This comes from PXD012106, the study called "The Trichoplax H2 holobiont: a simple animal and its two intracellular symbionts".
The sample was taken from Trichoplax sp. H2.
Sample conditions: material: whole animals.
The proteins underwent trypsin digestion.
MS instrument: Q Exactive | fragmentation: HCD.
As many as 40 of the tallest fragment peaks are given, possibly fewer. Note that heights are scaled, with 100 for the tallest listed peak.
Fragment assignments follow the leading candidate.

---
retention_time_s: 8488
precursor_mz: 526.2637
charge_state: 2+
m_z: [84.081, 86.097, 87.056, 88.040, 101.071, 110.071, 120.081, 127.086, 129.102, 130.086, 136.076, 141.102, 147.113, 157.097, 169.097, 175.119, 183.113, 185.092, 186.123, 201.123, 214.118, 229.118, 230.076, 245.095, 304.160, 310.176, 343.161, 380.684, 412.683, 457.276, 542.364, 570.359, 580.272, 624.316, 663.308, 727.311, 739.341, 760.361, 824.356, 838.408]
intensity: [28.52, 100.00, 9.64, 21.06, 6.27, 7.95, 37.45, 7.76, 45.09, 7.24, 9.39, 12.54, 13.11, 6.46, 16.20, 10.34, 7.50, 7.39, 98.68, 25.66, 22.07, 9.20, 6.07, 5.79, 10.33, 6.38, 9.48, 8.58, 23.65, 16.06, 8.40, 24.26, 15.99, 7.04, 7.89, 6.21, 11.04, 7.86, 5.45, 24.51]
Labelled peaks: 147.113 is y1; 310.176 is y2; 624.316 is y4; 739.341 is y5; 838.408 is y6; 214.118 is b2; 129.102 is y1-H2O; 130.086 is y1-NH3; 87.056 is a1; 186.123 is a2; 343.161 is VDQ internal; 84.081 is immonium K-NH3; 88.040 is immonium D; 101.071 is immonium Q; 136.076 is immonium Y
Best hit: NVVDQWYK (confident)
Modifications: none; Explained intensity: 45%; Backbone bonds with an ion: 5 of 7; Protein: Cystathionine beta-synthase (TRIADDRAFT_30632, B3S7J1)
Looks chimeric with: KGTGIIPSPM(ox)FEER (3+), giving 175.119 is y1; 304.160 is y2; 457.276 is b5; 570.359 is b6; 580.272 is y4; 727.311 is y5; 824.356 is y6